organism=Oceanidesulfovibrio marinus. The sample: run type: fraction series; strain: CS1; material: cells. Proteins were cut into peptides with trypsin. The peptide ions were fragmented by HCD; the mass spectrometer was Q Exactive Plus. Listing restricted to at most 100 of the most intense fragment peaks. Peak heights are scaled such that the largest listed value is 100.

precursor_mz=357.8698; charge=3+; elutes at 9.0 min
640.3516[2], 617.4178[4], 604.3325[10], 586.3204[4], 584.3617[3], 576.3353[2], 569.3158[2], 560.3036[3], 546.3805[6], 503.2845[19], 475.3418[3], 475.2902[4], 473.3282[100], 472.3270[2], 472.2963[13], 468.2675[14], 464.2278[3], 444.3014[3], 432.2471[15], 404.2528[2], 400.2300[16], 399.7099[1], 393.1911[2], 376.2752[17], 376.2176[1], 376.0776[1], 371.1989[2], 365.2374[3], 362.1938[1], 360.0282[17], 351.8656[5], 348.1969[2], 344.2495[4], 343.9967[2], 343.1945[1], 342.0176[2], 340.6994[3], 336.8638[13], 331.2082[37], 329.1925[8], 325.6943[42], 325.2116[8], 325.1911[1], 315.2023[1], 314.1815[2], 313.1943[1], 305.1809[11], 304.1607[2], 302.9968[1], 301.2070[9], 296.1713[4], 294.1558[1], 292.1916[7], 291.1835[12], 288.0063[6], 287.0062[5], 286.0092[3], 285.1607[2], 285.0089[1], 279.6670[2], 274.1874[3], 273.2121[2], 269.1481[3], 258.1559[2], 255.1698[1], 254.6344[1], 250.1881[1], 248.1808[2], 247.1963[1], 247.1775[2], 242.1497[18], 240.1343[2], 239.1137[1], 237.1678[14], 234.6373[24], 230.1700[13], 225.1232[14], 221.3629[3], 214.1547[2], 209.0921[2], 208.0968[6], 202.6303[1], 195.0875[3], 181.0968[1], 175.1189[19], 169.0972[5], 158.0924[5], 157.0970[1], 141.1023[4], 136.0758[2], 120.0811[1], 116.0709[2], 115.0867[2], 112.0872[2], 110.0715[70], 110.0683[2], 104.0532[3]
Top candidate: (+229.16)-AMATHGVR
Assignment confidence: 99%
Not ruled out: none close
Mods: a TMT 6/10/11-plex tag on the N-terminus
Chemical formula: C42[13C]4H79N14[15N]O12S
Theoretical neutral mass: 1070.5858 Da
Precursor mass error: +1.7 ppm
Share of listed intensity explained: 39%
Cleavages seen: 7 of 7
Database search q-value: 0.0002
Protein's organism: Oceanidesulfovibrio marinus
Measured neutral mass: 1070.588 Da
Residues whose order the peaks leave open: none
Peak assignments: Imm-M = 104.0532, Imm-H = 110.0715, Imm-R-NH3 = 112.0872, y1-NH3+ = 158.0924, y1+ = 175.1189, tag ion = 230.1700, y4++ = 234.6373, a1+ = 273.2121, y2+ = 274.1874, y5++ = 285.1607, int(HGV) = 294.1558, b1+ = 301.2070, y3-NH3+ = 314.1815, y3+ = 331.2082, prec-H2O+++ = 351.8656, b5-H2O++ = 362.1938, b5++ = 371.1989, b6++ = 399.7099, a2+ = 404.2528, b2+ = 432.2471, y4+ = 468.2675, a3+ = 475.2902, b3+ = 503.2845, y5+ = 569.3158, a4+ = 576.3353, b4-H2O+ = 586.3204, b4+ = 604.3325, y6+ = 640.3516